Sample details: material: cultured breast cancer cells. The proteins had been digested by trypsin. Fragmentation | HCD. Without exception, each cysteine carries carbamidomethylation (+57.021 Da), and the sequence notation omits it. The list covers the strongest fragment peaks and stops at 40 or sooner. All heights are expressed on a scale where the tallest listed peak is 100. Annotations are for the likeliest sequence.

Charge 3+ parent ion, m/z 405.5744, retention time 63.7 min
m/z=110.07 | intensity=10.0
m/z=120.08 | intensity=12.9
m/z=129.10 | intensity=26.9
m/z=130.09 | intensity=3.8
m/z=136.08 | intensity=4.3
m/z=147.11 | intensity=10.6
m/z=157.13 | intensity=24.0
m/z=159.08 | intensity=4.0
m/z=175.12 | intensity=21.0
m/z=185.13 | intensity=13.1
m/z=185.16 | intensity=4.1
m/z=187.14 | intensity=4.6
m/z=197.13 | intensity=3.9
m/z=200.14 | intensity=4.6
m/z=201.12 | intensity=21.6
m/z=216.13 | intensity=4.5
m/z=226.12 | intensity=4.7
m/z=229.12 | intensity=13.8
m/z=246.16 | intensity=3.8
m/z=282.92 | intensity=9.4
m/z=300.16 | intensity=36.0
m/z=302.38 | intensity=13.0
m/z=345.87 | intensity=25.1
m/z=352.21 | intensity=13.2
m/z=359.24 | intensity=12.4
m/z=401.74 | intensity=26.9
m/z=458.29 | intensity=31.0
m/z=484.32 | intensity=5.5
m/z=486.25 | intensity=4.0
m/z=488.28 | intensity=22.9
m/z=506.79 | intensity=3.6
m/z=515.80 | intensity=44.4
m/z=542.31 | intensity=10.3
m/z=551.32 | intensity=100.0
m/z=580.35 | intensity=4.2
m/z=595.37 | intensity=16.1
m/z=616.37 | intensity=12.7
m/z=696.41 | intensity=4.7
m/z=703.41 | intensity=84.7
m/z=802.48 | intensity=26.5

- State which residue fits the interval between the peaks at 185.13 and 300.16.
  Here the gap is 115.03, a match for aspartate (D) with its residue mass of 115.03.

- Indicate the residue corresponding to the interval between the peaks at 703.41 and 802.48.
  They sit 99.07 apart, and that matches valine (V) (residue mass 99.07).

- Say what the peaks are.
  157.13  a2+
175.12  y1+
185.13  b2+
201.12  int(DL-CO)
216.13  int(SK)
229.12  int(DL)
246.16  y2+
300.16  b3+
352.21  y6++
359.24  y3+
401.74  y7++
458.29  y8++
488.28  y4+
506.79  y9-H2O++
515.80  y9++
542.31  y10-H2O++
551.32  y10++
616.37  y5+
703.41  y6+
802.48  y7+

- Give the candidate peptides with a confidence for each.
    IADLVSKELAR (prob. 0.99)

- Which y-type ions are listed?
  y1, y2, y3, y4, y5, y6, y7, y8, y9 and y10.

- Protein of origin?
  General transcription and DNA repair factor IIH helicase subunit XPD (ERCC2, P18074), residues 217 to 227.